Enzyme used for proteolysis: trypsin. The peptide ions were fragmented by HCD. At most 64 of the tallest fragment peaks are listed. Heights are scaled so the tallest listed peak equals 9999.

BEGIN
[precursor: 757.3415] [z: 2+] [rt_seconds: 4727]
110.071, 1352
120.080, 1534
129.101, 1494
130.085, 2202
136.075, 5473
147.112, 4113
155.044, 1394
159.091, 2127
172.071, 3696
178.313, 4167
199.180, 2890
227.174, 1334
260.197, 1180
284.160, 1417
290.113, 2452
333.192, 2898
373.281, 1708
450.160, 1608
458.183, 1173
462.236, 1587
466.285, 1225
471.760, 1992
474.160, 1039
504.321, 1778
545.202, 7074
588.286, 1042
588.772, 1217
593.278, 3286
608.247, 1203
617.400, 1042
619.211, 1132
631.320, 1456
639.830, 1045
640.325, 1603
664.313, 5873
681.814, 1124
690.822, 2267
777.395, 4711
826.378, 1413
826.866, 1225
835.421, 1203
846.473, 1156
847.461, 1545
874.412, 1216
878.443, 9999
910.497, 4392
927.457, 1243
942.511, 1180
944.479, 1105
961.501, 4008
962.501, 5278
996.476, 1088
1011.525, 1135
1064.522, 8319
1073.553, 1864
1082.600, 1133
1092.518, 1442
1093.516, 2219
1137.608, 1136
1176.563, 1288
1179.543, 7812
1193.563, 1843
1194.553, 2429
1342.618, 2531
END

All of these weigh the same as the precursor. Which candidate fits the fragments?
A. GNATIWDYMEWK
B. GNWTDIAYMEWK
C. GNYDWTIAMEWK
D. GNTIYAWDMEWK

The answer is C, GNYDWTIAMEWK. Match counts for b and y ions: 6 for A, 6 for B, 12 for C and 6 for D.

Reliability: 0.99
Assigned peaks: y1-H2O at 129.10; y1-NH3 at 130.09; imm Y at 136.08; y1 at 147.11; b2-NH3 at 155.04; imm W at 159.09; b2 at 172.07; y2 at 333.19; b4 at 450.16; y3 at 462.24; y4 at 593.28; b5-NH3 at 619.21; y5 at 664.31; y6 at 777.40; y7 at 878.44; y8 at 1064.52; y9 at 1179.54; y10 at 1342.62